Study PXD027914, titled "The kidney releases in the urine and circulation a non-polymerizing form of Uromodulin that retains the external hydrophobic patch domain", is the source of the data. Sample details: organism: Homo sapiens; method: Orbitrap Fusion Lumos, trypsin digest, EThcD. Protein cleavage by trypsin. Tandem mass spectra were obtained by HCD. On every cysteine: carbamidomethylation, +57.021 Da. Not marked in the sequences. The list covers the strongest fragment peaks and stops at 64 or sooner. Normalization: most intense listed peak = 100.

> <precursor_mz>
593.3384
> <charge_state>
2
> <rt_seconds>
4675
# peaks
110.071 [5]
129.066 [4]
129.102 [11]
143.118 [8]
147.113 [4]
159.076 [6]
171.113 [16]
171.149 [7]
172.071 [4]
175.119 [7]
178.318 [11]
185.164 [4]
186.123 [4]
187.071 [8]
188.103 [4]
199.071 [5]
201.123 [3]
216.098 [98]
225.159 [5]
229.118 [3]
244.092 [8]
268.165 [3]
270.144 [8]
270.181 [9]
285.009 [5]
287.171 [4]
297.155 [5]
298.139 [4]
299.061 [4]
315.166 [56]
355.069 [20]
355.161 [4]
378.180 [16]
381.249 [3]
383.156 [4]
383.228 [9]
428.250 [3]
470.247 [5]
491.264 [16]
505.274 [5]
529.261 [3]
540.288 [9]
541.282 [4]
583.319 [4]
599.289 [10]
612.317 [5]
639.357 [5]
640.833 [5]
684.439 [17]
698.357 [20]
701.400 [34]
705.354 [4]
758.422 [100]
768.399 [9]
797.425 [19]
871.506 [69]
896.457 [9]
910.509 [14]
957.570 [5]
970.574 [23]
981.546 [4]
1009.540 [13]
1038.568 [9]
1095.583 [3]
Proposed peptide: TNVLGPILCAK
How sure: 99%
Mods: only the fixed ones
Molecular formula: C52H92N14O15S
Calculated mass: 1184.6587 Da
Matched intensity: 62%
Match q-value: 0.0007
Measured neutral mass: 1184.662 Da
Peak assignments:
| m/z | ion |
|---|---|
| 129.102 | y1-H2O |
| 143.118 | internal LG-CO |
| 147.113 | y1 |
| 171.113 | internal LG |
| 188.103 | a2 |
| 199.071 | b2-NH3 |
| 201.123 | y2-NH3 |
| 216.098 | b2 |
| 268.165 | internal LGP |
| 270.181 | internal VLG |
| 287.171 | a3 |
| 297.155 | b3-H2O |
| 298.139 | b3-NH3 |
| 315.166 | b3 |
| 378.180 | y3 |
| 381.249 | internal LGPI |
| 428.250 | b4 |
| 491.264 | y4 |
| 701.400 | y6 |
| 758.422 | y7 |
| 871.506 | y8 |
| 970.574 | y9 |
Apparently also in the isolation window: GEGVLADTGALVVETGHR [z=3] - y1 175.119, b2 187.071, b3 244.092, y4 470.247, y5 599.289, y6 698.357, y7 797.425, y8 910.509, y9 981.546, y10 1038.568